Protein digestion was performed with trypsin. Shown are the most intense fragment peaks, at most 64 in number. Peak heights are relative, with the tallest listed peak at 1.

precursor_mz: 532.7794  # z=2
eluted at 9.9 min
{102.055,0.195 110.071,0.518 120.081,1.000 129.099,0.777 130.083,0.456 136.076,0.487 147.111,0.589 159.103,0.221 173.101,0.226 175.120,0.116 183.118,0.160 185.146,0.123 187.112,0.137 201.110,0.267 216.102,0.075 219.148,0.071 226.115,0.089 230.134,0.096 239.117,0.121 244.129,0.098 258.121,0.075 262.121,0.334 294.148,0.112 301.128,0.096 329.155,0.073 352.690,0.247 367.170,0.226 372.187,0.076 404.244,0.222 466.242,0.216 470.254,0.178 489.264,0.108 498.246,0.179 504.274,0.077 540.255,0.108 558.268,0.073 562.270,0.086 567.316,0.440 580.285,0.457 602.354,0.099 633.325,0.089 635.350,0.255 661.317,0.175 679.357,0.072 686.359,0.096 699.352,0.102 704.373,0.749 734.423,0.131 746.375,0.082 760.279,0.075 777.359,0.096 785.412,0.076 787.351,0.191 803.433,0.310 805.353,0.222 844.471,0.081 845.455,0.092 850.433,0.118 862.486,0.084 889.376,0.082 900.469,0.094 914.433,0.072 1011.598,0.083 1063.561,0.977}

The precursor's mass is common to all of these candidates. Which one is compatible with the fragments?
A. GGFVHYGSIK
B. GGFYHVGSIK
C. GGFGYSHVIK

Option A.

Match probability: 0.99
Annotated peaks:
H immonium 110.071
F immonium 120.081
Y immonium 136.076
y(1) 147.111
b(3) 262.121
int HY 301.128
y(6)++ 352.690
y(4) 404.244
a(5) 470.254
b(5) 498.246
y(9)++ 504.274
y(5) 567.316
b(6) 661.317
y(6)-H2O 686.359
y(6) 704.373
b(8)-H2O 787.351
y(7) 803.433
b(8) 805.353